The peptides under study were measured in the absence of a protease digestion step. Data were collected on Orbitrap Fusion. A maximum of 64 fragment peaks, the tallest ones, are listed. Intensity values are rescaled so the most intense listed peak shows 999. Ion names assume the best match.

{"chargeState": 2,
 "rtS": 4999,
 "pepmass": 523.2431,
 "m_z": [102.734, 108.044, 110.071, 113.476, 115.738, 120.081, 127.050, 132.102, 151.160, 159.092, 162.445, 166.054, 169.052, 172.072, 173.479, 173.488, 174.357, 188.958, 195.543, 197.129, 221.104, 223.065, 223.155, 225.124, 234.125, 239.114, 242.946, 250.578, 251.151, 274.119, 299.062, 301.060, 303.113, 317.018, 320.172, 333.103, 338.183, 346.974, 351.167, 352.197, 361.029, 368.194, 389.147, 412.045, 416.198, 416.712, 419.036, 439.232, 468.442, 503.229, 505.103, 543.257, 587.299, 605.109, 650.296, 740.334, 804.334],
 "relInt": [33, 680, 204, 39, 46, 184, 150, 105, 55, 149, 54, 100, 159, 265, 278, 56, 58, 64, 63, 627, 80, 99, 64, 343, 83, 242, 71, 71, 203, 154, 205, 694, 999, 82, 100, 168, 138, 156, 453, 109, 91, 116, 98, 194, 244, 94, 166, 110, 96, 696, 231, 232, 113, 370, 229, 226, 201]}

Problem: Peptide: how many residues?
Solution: 9 amino acid residues.

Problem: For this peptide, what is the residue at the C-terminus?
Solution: Methionine, written M.

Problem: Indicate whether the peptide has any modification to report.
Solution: Yes, as follows: cyclisation to pyroglutamate on the N-terminus and oxidation on M9.

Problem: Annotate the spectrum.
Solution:
166.054  y1
303.113  y2
416.198  y3
503.229  y4
650.296  y5
225.124  b2
543.257  b5
239.114  y2-CH4SO
352.197  y3-CH4SO
439.232  y4-CH4SO
804.334  y7-NH3
197.129  a2
320.172  internal SIH-H2O
338.183  internal SIH
110.071  imm. H
120.081  imm. F

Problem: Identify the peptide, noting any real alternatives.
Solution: [Gln->pyro-Glu]-QLGNFSIHM[Oxidation], confident

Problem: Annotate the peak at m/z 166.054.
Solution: At m/z 166.054: y1, corresponding to the last residue (M), charge 1+.

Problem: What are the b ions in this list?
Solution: b2 and b5.